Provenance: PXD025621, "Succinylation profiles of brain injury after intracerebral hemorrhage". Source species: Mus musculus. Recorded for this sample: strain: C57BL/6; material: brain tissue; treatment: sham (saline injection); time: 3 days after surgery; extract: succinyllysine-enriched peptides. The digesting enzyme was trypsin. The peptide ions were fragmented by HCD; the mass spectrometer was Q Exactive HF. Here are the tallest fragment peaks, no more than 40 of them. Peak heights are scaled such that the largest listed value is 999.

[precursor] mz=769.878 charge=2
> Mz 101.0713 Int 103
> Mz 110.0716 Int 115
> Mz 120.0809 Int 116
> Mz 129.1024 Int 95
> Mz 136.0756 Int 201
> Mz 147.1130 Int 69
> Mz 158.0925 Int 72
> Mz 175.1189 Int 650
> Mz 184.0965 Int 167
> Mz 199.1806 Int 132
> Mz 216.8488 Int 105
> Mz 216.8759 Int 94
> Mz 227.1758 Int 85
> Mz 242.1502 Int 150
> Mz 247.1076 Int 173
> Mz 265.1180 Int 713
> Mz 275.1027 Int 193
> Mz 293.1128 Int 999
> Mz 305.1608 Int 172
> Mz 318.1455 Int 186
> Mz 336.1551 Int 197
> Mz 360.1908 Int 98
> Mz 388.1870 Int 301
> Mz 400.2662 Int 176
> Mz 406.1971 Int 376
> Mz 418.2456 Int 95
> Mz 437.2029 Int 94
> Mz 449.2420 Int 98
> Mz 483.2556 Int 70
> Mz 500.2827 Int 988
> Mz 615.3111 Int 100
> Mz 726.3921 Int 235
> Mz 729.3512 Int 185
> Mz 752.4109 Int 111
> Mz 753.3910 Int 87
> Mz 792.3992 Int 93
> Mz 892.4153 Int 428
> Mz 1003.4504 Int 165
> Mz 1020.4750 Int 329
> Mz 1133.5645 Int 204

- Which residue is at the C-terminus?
  The residue is arginine (R).

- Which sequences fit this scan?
    EYLLQYNDPK[Succinyl]R: confident, 99%

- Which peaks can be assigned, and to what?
  imm Q at 101.0713; imm Y at 136.0756; y1-NH3 at 158.0925; y1 at 175.1189; internal LL-CO at 199.1806; internal LL at 227.1758; internal LQ at 242.1502; a2 at 265.1180; b2-H2O at 275.1027; b2 at 293.1128; b3-H2O at 388.1870; b3 at 406.1971; y3-NH3 at 483.2556; y3 at 500.2827; y4 at 615.3111; y5 at 729.3512; b6-H2O at 792.3992; y6 at 892.4153; y7-NH3 at 1003.4504; y7 at 1020.4750; y8 at 1133.5645